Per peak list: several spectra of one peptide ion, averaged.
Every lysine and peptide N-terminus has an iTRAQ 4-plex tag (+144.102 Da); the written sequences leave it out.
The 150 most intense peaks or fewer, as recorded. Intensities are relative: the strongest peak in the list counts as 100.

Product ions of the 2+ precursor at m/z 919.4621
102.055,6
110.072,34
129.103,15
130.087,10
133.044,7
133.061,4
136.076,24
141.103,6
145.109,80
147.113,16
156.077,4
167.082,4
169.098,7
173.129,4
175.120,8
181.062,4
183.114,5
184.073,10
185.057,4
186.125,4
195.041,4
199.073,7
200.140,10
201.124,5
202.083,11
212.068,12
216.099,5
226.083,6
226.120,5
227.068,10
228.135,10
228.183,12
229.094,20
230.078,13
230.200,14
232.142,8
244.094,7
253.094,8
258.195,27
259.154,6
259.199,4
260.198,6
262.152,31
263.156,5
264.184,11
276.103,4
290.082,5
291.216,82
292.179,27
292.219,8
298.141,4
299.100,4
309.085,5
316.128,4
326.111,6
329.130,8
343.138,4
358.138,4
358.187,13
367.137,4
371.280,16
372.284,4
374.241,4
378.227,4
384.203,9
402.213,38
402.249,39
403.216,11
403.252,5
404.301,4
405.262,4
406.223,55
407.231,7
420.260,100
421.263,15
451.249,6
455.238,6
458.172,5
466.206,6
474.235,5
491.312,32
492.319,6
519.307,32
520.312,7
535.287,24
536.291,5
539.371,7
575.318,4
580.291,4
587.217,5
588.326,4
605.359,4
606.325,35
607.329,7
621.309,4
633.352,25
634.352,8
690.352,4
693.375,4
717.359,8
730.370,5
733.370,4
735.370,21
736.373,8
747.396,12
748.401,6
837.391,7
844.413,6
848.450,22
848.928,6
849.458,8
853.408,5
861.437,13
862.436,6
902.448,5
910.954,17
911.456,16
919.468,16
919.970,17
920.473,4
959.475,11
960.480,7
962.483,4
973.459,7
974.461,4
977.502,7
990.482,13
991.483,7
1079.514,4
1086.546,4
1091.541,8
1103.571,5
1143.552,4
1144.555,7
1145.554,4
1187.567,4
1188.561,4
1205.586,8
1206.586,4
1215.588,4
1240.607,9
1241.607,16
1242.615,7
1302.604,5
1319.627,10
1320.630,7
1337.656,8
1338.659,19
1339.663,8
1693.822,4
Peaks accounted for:
420.260: y2+
291.216: y1+
145.109: whole tag
406.223: b2+
402.249: y2-H2O+
606.325: y4+
491.312: a3+
519.307: b3+
292.179: b1+
633.352: b4+
535.287: y3+
848.450: y6+
735.370: y5+
229.094: internal NN
910.954: prec-NH3++
919.970: prec++ isotope
919.468: prec++
911.456: prec-NH3++ isotope
421.263: y2+ isotope
861.437: b6+
990.482: b7+
747.396: b5+
264.184: a1+
200.140: internal NL-CO
1319.627: y10+
228.135: internal NL
292.219: y1+ isotope
736.373: y5+ isotope
849.458: y6+ isotope
1205.586: y9+
634.352: b4+ isotope
1091.541: y8+
717.359: y5-H2O+
973.459: b7-NH3+
607.329: y4+ isotope
244.094: internal NE
1320.630: y10+ isotope
977.502: y7+
407.231: b2+ isotope
991.483: b7+ isotope
520.312: b3+ isotope
102.055: imm. E
862.436: b6+ isotope
226.083: internal NE-H2O
748.401: b5+ isotope
492.319: a3+ isotope
844.413: b6-NH3+
730.370: b5-NH3+
403.252: y2-H2O+ isotope
216.099: internal NE-CO
1302.604: y10-NH3+
536.291: y3+ isotope
1103.571: b8+
1086.546: b8-NH3+
343.138: internal NNN
1206.586: y9+ isotope
378.227: a2+
605.359: a4+
1188.561: y9-NH3+
974.461: b7-NH3+ isotope
920.473: prec++ 2nd isotope
1187.567: y9-H2O+
962.483: a7+
358.138: internal NNE
1215.588: b9-NH3+
Best candidate: FNLNNNELEADEK, probability 99%
Mods: only the fixed ones; Order not fixed by the main ion series: none

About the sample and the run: The sample was taken from Plasmodium falciparum. Peptides were fragmented with HCD.